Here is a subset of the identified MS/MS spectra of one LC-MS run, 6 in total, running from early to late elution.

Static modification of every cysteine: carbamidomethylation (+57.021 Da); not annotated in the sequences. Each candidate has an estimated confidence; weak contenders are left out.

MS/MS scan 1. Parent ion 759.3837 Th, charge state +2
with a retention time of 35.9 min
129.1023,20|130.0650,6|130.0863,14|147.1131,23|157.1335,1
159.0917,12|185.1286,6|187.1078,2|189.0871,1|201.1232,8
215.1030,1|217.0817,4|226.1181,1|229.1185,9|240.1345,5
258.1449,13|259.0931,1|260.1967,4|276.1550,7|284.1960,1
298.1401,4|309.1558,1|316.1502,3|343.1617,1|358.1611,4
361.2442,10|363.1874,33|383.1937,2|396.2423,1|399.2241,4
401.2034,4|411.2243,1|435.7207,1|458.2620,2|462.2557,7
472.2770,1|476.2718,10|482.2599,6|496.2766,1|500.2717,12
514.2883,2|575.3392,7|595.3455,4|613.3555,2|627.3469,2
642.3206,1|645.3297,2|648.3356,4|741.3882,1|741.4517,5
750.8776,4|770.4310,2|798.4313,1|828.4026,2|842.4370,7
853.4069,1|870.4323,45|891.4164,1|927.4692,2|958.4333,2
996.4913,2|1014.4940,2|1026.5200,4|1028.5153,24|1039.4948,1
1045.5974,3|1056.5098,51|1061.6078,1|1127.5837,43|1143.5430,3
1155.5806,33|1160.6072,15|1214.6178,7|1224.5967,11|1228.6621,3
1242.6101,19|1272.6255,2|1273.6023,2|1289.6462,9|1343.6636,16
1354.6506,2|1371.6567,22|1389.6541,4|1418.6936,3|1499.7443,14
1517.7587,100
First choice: VEEIRNEWVSEK, 0.99
Formula: C66H104N18O23
Precursor error: +0.4 ppm
Matched intensity: 80%
Bonds covered: 10 of 11
From protein: Tetratricopeptide repeat protein (FUT82_07230, A0A0B7GUI4)
Location: 57-68
Observed mass: 1516.753 Da
Fragment matches:
y1+: 147.1131
y2+: 276.1550
y3+: 363.1874
y4+: 462.2557
y5+: 648.3356
y7+: 891.4164
y9+: 1160.6072
y10+: 1289.6462
y10++: 645.3297
y11+: 1418.6936
b2+: 229.1185
b3+: 358.1611
b5+: 627.3469
b6+: 741.3882
b7+: 870.4323
b7++: 435.7207
b8+: 1056.5098
b9+: 1155.5806
b10+: 1242.6101
b11+: 1371.6567
y1-H2O+: 129.1023
y1-NH3+: 130.0863
y2-H2O+: 258.1449
y10-NH3+: 1272.6255
b7-NH3+: 853.4069
b8-NH3+: 1039.4948
b10-H2O+: 1224.5967
a2+: 201.1232
a7+: 842.4370
a8+: 1028.5153
a9+: 1127.5837
a10+: 1214.6178
a11+: 1343.6636
parent-NH3++: 750.8776
parent+: 1517.7587
int VS: 187.1078
int SE-CO: 189.0871
int SE: 217.0817
int EE: 259.0931
int VSE-H2O: 298.1401
int VSE: 316.1502
imm W: 159.0917

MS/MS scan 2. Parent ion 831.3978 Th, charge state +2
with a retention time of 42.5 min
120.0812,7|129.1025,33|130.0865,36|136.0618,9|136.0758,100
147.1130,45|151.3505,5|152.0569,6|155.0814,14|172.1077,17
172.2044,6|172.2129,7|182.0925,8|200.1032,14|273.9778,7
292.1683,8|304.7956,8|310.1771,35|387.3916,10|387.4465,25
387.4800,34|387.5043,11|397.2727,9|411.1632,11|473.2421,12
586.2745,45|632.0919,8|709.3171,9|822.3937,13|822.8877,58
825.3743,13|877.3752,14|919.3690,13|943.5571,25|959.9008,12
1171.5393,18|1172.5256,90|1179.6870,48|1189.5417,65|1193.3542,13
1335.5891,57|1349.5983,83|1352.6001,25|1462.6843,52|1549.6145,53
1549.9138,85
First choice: QAIEEDRFAEYYK, 0.90
Formula: C75H108N18O25
Precursor error: +4.7 ppm
Matched intensity: 65%
Bonds covered: 5 of 12
From protein: Queuine tRNA-ribosyltransferase (tgt, A0A0B7GVY5)
Location: 355-367
Observed mass: 1660.781 Da
Fragment matches:
y1+: 147.1130
y2+: 310.1771
y3+: 473.2421
y10+: 1349.5983
y11+: 1462.6843
b2+: 200.1032
b10+: 1189.5417
b11+: 1352.6001
y1-H2O+: 129.1025
y1-NH3+: 130.0865
y2-H2O+: 292.1683
b2-H2O+: 182.0925
b7-NH3+: 825.3743
b10-H2O+: 1171.5393
b10-NH3+: 1172.5256
b10-H2O++: 586.2745
b11-NH3+: 1335.5891
a2+: 172.1077
parent-H2O++: 822.3937
parent-NH3++: 822.8877
imm F: 120.0812
imm Y: 136.0758

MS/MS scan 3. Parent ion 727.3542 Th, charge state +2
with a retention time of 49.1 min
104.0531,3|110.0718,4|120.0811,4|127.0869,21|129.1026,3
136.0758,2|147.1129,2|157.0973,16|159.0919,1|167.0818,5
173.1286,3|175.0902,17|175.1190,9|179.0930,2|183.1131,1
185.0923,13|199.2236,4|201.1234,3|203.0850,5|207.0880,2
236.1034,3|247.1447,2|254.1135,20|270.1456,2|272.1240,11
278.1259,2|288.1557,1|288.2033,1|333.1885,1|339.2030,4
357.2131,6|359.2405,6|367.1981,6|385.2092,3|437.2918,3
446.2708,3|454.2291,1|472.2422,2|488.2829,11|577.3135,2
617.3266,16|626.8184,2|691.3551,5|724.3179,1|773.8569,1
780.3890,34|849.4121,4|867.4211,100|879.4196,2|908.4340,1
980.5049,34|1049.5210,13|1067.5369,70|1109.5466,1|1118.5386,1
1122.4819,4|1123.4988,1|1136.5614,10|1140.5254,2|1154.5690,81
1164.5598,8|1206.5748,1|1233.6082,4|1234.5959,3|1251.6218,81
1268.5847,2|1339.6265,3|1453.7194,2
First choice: AMPSSLSYEEALR, 0.99
Formula: C62H100N16O22S
Precursor error: +1.4 ppm
Matched intensity: 84%
Bonds covered: 11 of 12
Observed mass: 1452.694 Da
Fragment matches:
y1+: 175.1190
y2+: 288.2033
y3+: 359.2405
y4+: 488.2829
y5+: 617.3266
y6+: 780.3890
y7+: 867.4211
y8+: 980.5049
y9+: 1067.5369
y10+: 1154.5690
y11+: 1251.6218
b2+: 203.0850
y7-H2O+: 849.4121
y9-H2O+: 1049.5210
y10-H2O+: 1136.5614
y11-H2O+: 1233.6082
y11-NH3+: 1234.5959
a2+: 175.0902
int PS-CO: 157.0973
int PS-H2O: 167.0818
int SL-CO: 173.1286
int SL-H2O: 183.1131
int PS: 185.0923
int SL: 201.1234
int PSS-H2O: 254.1135
int SSL-H2O: 270.1456
int PSS: 272.1240
int SSL: 288.1557
int PSSL: 385.2092
int PSSLS: 472.2422
imm M: 104.0531
imm Y: 136.0758

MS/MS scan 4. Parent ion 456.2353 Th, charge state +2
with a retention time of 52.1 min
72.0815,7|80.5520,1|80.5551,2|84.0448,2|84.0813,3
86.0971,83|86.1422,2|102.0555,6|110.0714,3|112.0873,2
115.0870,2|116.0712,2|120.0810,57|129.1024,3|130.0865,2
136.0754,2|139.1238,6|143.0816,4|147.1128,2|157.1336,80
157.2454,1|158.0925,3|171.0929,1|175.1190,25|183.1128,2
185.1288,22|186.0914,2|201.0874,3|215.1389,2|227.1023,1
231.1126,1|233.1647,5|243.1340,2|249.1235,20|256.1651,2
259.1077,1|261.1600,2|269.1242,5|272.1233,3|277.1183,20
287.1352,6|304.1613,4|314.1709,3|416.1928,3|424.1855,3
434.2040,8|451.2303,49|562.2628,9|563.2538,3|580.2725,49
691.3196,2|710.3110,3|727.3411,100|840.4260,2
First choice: ALFEFER, 0.99
Formula: C43H62N10O12
Precursor error: +1.3 ppm
Matched intensity: 88%
Bonds covered: 6 of 6
From protein: Tetratricopeptide repeat protein (FUT82_07440, A0A0B7H114)
Location: 258-264
Observed mass: 910.456 Da
Fragment matches:
y1+: 175.1190
y2+: 304.1613
y3+: 451.2303
y4+: 580.2725
y5+: 727.3411
y6+: 840.4260
b2+: 185.1288
y1-NH3+: 158.0925
y2-NH3+: 287.1352
y3-NH3+: 434.2040
y4-H2O+: 562.2628
y5-NH3+: 710.3110
a2+: 157.1336
int LF-CO: 233.1647
int FE-CO: 249.1235
int FE-H2O: 259.1077
int LF: 261.1600
int FE: 277.1183
int FEF: 424.1855
imm E-H2O: 84.0448
imm L/I: 86.0971
imm E: 102.0555
imm R-NH3: 112.0873
imm F: 120.0810

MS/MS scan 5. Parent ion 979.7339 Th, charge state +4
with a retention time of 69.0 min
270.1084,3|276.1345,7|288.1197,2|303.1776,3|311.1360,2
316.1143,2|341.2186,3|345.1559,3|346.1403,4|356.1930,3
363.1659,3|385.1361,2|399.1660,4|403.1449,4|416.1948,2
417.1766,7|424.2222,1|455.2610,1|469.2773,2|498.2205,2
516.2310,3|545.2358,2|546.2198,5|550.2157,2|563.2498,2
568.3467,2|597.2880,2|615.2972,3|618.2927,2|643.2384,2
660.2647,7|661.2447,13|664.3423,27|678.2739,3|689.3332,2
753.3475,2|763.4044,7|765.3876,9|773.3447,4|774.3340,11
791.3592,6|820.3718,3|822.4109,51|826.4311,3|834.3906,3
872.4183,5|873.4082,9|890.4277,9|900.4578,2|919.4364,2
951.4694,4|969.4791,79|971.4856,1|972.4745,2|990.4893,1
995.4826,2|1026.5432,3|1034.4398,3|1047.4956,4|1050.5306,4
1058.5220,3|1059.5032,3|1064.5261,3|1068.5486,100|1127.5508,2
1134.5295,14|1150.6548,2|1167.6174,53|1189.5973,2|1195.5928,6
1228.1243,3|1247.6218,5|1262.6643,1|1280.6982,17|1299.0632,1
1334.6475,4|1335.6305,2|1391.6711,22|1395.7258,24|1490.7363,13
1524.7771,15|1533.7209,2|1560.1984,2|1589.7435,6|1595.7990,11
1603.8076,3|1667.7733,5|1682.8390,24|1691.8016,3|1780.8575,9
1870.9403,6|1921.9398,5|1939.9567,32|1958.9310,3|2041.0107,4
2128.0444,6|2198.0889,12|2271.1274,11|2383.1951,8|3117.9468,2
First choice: IVQTQGDSETFQQALAASFLISADQAHGTHPNYLEK, 0.90
Formula: C172H263N47O58
Precursor error: -0.3 ppm
Matched intensity: 9%
Bonds covered: 12 of 35
From protein: M18 family aminopeptidase (apeB, A0A0B7GVI8)
Location: 286-321
Observed mass: 3914.906 Da
Fragment matches:
y6+: 763.4044
y7+: 900.4578
y9+: 1058.5220
y10+: 1195.5928
y15+: 1667.7733
y15++: 834.3906
y16+: 1780.8575
y18+: 2041.0107
y19+: 2128.0444
y19++: 1064.5261
y22+: 2383.1951
y35++++: 951.4694
b3+: 341.2186
b10+: 1059.5032
b14+: 1533.7209
y12-NH3++: 689.3332
Apparently also in the isolation window: QFSAEDLVVFGTPTYAGR (2+), giving b2+ 276.1345, y3+ 303.1776, b3+ 363.1659, b5+ 563.2498, y6+ 664.3423, b6+ 678.2739, y7+ 765.3876, b7+ 791.3592, y8+ 822.4109, b8+ 890.4277, y9+ 969.4791, y10+ 1068.5486, y11+ 1167.6174, y12+ 1280.6982, y13+ 1395.7258, y14+ 1524.7771, y15+ 1595.7990, y16+ 1682.8390

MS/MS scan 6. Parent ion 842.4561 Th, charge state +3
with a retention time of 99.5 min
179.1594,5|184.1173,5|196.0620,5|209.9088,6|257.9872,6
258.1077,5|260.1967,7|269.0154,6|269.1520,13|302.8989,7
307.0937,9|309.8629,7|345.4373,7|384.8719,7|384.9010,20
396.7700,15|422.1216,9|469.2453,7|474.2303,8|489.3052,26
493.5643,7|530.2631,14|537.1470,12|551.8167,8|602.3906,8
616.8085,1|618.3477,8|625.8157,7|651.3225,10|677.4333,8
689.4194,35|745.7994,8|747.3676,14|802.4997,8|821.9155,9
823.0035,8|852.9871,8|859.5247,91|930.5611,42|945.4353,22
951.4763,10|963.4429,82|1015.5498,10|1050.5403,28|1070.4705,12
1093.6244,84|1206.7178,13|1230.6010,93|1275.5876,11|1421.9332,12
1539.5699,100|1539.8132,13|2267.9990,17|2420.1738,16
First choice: DGADKFIDTIATAIYAGLSITQLK, 0.90
Formula: C114H185N27O37
Precursor error: +1.6 ppm
Matched intensity: 53%
Bonds covered: 11 of 23
From protein: Pyridine nucleotide-disulfide oxidoreductase (FUT82_17000, A0A0B7GSM5)
Location: 391-414
Observed mass: 2524.346 Da
Fragment matches:
y2+: 260.1967
y4+: 489.3052
y5+: 602.3906
y6+: 689.4194
y7+: 802.4997
y8+: 859.5247
y9+: 930.5611
y10+: 1093.6244
y11+: 1206.7178
b7+: 747.3676
b9+: 963.4429
b9-H2O+: 945.4353
b12-H2O+: 1230.6010
b13-H2O++: 651.3225

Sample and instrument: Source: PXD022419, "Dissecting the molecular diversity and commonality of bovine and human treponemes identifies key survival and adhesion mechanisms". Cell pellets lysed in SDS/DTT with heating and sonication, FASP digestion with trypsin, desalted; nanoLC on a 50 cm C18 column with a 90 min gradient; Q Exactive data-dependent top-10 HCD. Protein digestion was performed with trypsin. The data come from Q Exactive.